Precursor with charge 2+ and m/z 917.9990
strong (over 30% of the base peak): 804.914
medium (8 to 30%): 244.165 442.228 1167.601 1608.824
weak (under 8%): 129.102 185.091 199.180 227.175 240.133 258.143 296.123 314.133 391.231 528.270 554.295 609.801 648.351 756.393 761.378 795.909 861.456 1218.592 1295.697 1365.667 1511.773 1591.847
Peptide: IIPSEKPSSTLQYFPK (prob. 99%)
Mods: none
Chemical formula: C86H135N19O25
Monoisotopic mass: 1833.9877 Da
Bond coverage: 8 of 15
Precursor neutral mass: 1833.983 Da
Stretches of unproven order: S4-E5, P7-Q12, P15-K16
Fragment annotation: [(804.914, "y(14)^2"), (1167.601, "y(10)"), (442.228, "internal PSEK"), (244.165, "y(2)"), (1608.824, "y(14)"), (199.180, "a(2)"), (795.909, "y(14)-18^2"), (861.456, "y(15)^2"), (314.133, "internal PSE"), (1295.697, "y(11)"), (296.123, "internal PSE-18"), (227.175, "b(2)"), (648.351, "y(11)^2"), (391.231, "y(3)"), (240.133, "internal EK-18"), (756.393, "y(13)^2"), (129.102, "y(1)-18"), (554.295, "y(4)"), (1511.773, "y(13)"), (258.143, "internal EK"), (185.091, "internal PS")]

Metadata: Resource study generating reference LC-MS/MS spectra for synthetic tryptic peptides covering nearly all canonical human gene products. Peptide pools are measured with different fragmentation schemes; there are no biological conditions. The fragments were produced by HCD. Material: synthetic peptides.